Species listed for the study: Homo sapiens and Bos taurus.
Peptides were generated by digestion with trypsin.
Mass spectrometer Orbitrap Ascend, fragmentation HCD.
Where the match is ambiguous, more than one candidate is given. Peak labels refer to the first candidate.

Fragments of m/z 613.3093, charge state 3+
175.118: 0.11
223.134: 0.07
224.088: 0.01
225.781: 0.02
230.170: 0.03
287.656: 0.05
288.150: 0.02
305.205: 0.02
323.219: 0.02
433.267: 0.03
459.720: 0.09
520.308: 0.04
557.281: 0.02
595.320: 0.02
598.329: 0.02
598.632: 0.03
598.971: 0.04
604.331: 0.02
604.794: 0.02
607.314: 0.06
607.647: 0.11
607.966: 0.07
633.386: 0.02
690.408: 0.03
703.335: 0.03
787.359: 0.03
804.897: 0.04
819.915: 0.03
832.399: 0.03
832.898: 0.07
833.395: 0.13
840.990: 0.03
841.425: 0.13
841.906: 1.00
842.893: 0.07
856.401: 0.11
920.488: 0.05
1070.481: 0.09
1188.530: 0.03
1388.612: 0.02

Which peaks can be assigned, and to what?
175.118 y1
223.134 y3^2
287.656 y4^2
703.335 y5
459.720 y7^2
433.267 b1
520.308 b2
633.386 b3
690.408 b4
920.488 b6
832.399 b12^2
557.281 y4-NH3
787.359 y6-NH3
1188.530 y10-NH3
1388.612 y12-NH3
607.314 precursor-H2O^3
607.647 precursor-NH3^3

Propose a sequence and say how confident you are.
  [+304.2071]-QSIGTENTEENRR (99%)

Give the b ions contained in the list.
b1, b2, b3, b4, b6 and b12.

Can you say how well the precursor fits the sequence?
m/z calculated: 613.3156. Resulting error: -10.3 ppm.

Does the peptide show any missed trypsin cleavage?
The peptide has 1, after R12.

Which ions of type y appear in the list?
y1, y3, y4, y5 and y7.